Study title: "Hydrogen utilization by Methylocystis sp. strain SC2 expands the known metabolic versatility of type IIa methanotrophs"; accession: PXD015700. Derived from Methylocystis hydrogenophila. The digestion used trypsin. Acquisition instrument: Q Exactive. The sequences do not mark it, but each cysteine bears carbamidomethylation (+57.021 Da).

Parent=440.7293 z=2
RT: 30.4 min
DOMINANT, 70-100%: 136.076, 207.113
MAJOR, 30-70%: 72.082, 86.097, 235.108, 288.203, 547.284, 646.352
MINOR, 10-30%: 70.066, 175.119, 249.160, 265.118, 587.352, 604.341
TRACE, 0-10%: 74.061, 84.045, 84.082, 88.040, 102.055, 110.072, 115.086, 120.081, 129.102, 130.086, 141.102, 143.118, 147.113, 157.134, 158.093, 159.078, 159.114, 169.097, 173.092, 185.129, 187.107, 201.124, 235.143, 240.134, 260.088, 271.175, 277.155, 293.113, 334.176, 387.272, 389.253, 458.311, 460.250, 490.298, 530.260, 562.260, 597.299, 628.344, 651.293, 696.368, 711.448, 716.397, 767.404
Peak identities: 175.119 -> y1, 288.203 -> y2, 460.250 -> y4, 547.284 -> y5, 646.352 -> y6, 235.108 -> b2, 334.176 -> b3, 158.093 -> y1-NH3, 271.175 -> y2-NH3, 530.260 -> y5-NH3, 628.344 -> y6-H2O, 207.113 -> a2, 159.114 -> internal VS-CO, 169.097 -> internal VS-H2O, 187.107 -> internal VS, 260.088 -> internal SGD, 72.082 -> immonium V, 86.097 -> immonium L/I, 88.040 -> immonium D, 136.076 -> immonium Y
Sequences that fit:
1. AYVSGDLR 98%
Chemical formula: C38H61N11O13 | Precursor mass error: -1.1 ppm | Explained intensity: 73% | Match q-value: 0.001 | Precursor neutral mass: 879.444 Da